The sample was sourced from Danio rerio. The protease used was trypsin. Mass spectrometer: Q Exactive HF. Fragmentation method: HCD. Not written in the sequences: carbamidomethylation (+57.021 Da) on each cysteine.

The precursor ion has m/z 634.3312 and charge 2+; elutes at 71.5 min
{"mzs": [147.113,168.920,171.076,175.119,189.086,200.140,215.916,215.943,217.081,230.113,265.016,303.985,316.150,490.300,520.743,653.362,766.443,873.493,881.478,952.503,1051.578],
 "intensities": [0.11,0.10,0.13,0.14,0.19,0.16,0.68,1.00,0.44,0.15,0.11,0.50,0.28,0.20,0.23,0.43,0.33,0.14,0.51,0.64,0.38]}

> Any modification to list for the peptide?
Nope.

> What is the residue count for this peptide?
The peptide has 11 residues.

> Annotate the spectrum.
y1 175.119
a2 189.086
b2 217.081
b3 316.150
y4 490.300
y5 653.362
y6 766.443
y7 881.478
y8 952.503
y9 1051.578

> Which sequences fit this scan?
TDVADLYTLTR 99%

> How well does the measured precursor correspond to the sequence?
The deviation from the calculated m/z of 634.3301 is +1.8 ppm.